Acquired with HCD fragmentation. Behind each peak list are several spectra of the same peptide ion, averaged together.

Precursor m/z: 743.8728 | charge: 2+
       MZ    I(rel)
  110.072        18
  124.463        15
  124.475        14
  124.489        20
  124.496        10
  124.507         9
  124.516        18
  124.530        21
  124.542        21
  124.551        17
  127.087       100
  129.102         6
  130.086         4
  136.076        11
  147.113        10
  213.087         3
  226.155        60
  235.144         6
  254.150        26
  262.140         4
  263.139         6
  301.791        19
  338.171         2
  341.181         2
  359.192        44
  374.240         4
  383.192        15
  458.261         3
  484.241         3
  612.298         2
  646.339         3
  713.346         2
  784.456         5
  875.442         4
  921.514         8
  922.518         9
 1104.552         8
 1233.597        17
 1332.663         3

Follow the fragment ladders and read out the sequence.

In neutral form, the 2+ precursor at m/z 743.8728 has a mass of 1485.731 Da.

y fragments, read from the C-terminus, starting with one water and one proton (19.018):
y1 147.113: +128.095 = K
y2 262.140: +115.027 = D
y3 359.192: +97.052 = P
y4 458.261: +99.069 = V
y6 646.339: +188.078 = a gap (could be G + M, or S + T, in either order)
y8 875.442: +229.103 = a gap (could be Q + T, in either order)
y10 1104.552: +229.110 = a gap (could be Q + T, in either order)
y11 1233.597: +129.045 = E
y12 1332.663: +99.066 = V
Last y -> MH+ (whole peptide): 154.08 = a gap (could be G + P, in either order)

b series (read from the N-terminus; start 1.007, a proton):
b2 254.150: +253.143 = a gap (could be P + R, in either order)
b3 383.192: +129.042 = E
b4 484.241: +101.049 = T
b5 612.298: +128.057 = Q
b6 713.346: +101.048 = T

Across the two ladders, b 713.346 to the complement of y 646.339: 128.06 = Q

These steps get as far as [154.08 Da]VETQTQ[188.078 Da]VPDK, leaving the gaps open.

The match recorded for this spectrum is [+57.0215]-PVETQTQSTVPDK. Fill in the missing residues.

[+57.0215]-P weighs 154.074, for the gap of 154.08.
ST weighs 188.080, for the gap of 188.078.
Total: 1485.731 Da calculated, 1485.731 Da from the precursor.

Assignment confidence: 0.99
Explained peaks: 127.087 (a1); 129.102 (y1-H2O); 130.086 (y1-NH3); 147.113 (y1); 213.087 (internal-PD); 226.155 (a2); 254.150 (b2); 262.140 (y2); 341.181 (y3-H2O); 359.192 (y3); 383.192 (b3); 458.261 (y4); 484.241 (b4); 612.298 (b5); 646.339 (y6); 713.346 (b6); 875.442 (y8); 1104.552 (y10); 1233.597 (y11); 1332.663 (y12)